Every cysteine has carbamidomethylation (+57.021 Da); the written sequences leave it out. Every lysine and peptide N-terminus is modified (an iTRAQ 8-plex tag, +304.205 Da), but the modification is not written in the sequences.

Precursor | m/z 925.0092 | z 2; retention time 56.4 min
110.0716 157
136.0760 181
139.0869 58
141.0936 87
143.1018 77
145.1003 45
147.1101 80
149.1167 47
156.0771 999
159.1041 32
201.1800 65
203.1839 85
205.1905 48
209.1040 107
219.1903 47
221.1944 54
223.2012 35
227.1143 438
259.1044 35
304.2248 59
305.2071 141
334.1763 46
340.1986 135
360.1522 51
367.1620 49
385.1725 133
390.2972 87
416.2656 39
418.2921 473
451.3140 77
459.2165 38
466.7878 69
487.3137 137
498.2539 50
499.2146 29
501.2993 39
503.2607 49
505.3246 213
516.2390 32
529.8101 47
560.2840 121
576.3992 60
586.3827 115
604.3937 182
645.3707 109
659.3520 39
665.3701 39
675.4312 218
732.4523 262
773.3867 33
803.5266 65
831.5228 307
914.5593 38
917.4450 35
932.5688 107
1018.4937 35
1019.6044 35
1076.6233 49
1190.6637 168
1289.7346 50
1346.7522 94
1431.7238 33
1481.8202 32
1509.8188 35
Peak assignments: 156.0771: y1 | 227.1143: y2 | 340.1986: y3 | 503.2607: y4 | 560.2840: y5 | 659.3520: y6 | 773.3867: y7 | 917.4450: y9 | 1018.4937: y10 | 1431.7238: y15 | 418.2921: b1 | 505.3246: b2 | 604.3937: b3 | 675.4312: b4 | 732.4523: b5 | 831.5228: b6 | 932.5688: b7 | 1019.6044: b8 | 1076.6233: b9 | 1190.6637: b10 | 1289.7346: b11 | 1346.7522: b12 | 1509.8188: b13 | 209.1040: y2-H2O | 487.3137: b2-H2O | 586.3827: b3-H2O | 914.5593: b7-H2O | 390.2972: a1 | 576.3992: a3 | 803.5266: a6 | 1481.8202: a13 | 259.1044: internal SGN | 334.1763: internal GYL | 360.1522: internal TSGN | 110.0716: imm H | 136.0760: imm Y
Leading candidate: ISVAGVTSGNVGYLAH
Assignment confidence: high
Molecular formula: C75[13C]7H133N22[15N]O25
Theoretical neutral mass: 1848.0048 Da
Precursor mass error: -0.5 ppm
Share of listed intensity explained: 75%
Cleavages seen: 15 of 15
Precursor neutral mass: 1848.004 Da
Residues the ladder does not order: none

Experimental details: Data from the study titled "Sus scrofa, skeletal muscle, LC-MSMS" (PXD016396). Source organism: Sus scrofa domesticus. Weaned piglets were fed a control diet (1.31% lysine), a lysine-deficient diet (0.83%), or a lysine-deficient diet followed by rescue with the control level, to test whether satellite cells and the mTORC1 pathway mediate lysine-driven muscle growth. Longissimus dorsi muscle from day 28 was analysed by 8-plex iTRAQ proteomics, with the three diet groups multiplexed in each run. The sample: run type: fraction series; strain: Duroc x Landrace x Large White crossbred; material: longissimus dorsi skeletal muscle; multiplexed diets: control (1.31% lysine), lysine deficiency (0.83% lysine), lysine rescue, pooled reference; fraction: 8. The protease used was trypsin. Recorded with HCD fragmentation (instrument: Orbitrap Fusion).